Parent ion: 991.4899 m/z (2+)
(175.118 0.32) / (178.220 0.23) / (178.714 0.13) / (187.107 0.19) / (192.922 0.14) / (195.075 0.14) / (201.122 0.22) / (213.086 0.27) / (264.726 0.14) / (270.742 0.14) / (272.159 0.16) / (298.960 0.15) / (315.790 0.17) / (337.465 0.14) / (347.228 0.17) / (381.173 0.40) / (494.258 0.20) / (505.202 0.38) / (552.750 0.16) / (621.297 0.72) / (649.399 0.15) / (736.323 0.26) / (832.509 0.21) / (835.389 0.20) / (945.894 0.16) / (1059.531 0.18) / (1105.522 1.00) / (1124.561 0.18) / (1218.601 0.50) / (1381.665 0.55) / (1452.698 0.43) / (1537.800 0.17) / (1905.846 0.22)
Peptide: ETVSIAYLGNVVDVW[+31.9898]ER, probability 0.85
PTMs: dioxidation on W15
Elemental formula: C88H136N22O30
Intensity explained: 59%
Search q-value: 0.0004
Protein's organism: Flavobacterium johnsoniae
Neutral mass: 1980.965 Da
Order not fixed by the main ion series: E1-I5, G9-V11, V14-E16
Fragment assignments: 175.118: y(1), 187.107: int. VS, 201.122: int. TV, 213.086: b(2)-H2O, 272.159: int. SIA, 505.202: y(3)-NH3, 621.297: y(4), 736.323: y(5), 835.389: y(6), 1105.522: y(9), 1218.601: y(10), 1381.665: y(11), 1452.698: y(12)

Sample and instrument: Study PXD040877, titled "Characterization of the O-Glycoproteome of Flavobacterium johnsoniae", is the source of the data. The biological source of the sample is Flavobacterium johnsoniae UW101. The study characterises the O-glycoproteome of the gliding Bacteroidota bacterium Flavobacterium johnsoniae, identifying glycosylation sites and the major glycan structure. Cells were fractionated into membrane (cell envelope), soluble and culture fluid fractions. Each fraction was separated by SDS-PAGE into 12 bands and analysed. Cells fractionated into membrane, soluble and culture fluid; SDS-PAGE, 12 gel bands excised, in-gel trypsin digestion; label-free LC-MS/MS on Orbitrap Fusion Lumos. Enzymatic digestion was performed using trypsin. Instrument used: Orbitrap Fusion Lumos.